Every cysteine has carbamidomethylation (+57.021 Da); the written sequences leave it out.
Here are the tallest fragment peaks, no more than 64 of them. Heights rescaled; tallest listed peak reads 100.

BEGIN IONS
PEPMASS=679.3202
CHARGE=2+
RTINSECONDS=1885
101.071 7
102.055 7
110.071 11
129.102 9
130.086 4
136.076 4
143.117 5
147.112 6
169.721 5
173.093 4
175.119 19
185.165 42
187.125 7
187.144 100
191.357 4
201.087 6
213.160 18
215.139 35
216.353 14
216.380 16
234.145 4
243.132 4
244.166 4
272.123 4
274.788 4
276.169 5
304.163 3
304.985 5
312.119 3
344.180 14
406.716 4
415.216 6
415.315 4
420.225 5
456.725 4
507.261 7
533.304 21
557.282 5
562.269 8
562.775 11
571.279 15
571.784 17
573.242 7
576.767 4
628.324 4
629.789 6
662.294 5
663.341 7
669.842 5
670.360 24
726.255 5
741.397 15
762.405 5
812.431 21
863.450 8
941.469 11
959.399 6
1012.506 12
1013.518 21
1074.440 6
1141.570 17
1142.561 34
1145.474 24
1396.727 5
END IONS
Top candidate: VIADCNQHWSK
Confidence: 99%
PTMs: only the fixed ones
Molecular formula: C58H88N18O18S
Calculated monoisotopic mass: 1356.6245 Da
Precursor error: +1.0 ppm
Share of listed intensity explained: 21%
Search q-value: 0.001
Fragment assignments: 101.07 immonium Q | 110.07 immonium H | 129.10 y1-H2O | 130.09 y1-NH3 | 147.11 y1 | 185.17 a2 | 213.16 b2 | 234.15 y2 | 420.23 y3 | 557.28 y4 | 573.24 y9²⁺ | 629.79 y10²⁺ | 1074.44 y8 | 1145.47 y9

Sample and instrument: The digest was prepared with trypsin. Instrument: Q Exactive HF-X, HCD.